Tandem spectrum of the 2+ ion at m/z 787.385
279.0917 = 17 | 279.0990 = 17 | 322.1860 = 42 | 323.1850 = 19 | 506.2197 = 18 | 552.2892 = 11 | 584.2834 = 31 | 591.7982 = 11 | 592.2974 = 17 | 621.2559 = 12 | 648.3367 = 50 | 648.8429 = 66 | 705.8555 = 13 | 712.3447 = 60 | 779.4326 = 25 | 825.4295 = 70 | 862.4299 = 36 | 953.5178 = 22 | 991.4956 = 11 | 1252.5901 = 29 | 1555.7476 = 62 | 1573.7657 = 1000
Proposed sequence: YDLNDKIQFDFR - near certain
PTMs: none; Share of listed intensity explained: 90%; Bonds covered: 9 of 11; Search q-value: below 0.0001; Source protein: Putative porin (SAMN05444388_11364, A0A1M5UA42); Species: Flavobacterium johnsoniae; Residues whose order the peaks leave open: F9-D10, F11-R12
Fragment ions:
279.0917 = 17 "?" | 279.0990 = 17 "b2" | 322.1860 = 42 "y2" | 323.1850 = 19 "?" | 506.2197 = 18 "b4" | 552.2892 = 11 "?" | 584.2834 = 31 "y4" | 591.7982 = 11 "y9++" | 592.2974 = 17 "?" | 621.2559 = 12 "b5" | 648.3367 = 50 "y10++" | 648.8429 = 66 "y10++ isotope" | 705.8555 = 13 "y11++" | 712.3447 = 60 "y5" | 779.4326 = 25 "?" | 825.4295 = 70 "y6" | 862.4299 = 36 "b7" | 953.5178 = 22 "y7" | 991.4956 = 11 "?" | 1252.5901 = 29 "b10" | 1555.7476 = 62 "?" | 1573.7657 = 1000 "precursor"

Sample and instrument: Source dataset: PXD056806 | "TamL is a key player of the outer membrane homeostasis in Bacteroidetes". Species of origin: Flavobacterium johnsoniae. Sample details: medium: CYE medium. Proteolytic enzyme: trypsin. Acquisition instrument: timsTOF Pro.